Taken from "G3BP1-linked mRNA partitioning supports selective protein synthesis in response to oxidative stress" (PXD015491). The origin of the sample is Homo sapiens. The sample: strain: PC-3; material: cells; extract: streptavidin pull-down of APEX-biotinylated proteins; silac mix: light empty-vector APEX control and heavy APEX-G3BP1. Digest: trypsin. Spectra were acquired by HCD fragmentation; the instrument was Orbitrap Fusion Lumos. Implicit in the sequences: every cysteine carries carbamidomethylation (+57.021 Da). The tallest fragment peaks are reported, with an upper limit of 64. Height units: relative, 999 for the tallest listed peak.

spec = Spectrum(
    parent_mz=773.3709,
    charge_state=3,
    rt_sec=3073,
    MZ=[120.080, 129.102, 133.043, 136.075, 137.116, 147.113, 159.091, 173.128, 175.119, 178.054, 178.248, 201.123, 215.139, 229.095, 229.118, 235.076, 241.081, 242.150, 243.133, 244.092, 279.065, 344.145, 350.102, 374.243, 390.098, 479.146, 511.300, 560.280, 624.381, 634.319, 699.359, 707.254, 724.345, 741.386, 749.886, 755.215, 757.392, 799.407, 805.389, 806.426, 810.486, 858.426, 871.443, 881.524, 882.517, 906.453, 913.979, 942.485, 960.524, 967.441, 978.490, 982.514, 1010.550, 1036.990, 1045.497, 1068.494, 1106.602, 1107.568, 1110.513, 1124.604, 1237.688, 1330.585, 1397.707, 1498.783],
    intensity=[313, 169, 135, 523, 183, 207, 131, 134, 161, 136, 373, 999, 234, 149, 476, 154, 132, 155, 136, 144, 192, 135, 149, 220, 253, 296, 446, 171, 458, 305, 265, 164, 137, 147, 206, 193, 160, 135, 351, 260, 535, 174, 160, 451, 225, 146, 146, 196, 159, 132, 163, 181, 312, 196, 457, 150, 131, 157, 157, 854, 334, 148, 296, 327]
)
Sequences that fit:
  VEDM[+31.9898]AELTCLNEASVLHNLK: strong
Elemental formula: C96H160N26O36S2 | Calculated monoisotopic mass: 2317.0930 Da | Error: -0.9 ppm | Intensity explained: 62% | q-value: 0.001 | Observed mass: 2317.091 Da | Residues the ladder does not order: V1-E2, A5-E6, S14-V15, N18-L19
Ions assigned:
y1-H2O 129.102
C(cam) immonium 133.043
y1 147.113
a2 201.123
LT internal 215.139
b2 229.118
M[+31.9898]A internal 235.076
EL internal 243.133
NE internal 244.092
DM[+31.9898] internal 279.065
b3 344.145
DM[+31.9898]A internal 350.102
y3 374.243
EDM[+31.9898]A internal 479.146
y4 511.300
y5 624.381
y12²⁺ 699.359
b6 707.254
y13-NH3²⁺ 741.386
y13²⁺ 749.886
y14²⁺ 806.426
y7 810.486
y8 881.524
y16²⁺ 906.453
y9 1010.550
y18-NH3²⁺ 1036.990
y18²⁺ 1045.497
y10-H2O 1106.602
y10-NH3 1107.568
y10 1124.604
y11 1237.688
y12 1397.707
y13 1498.783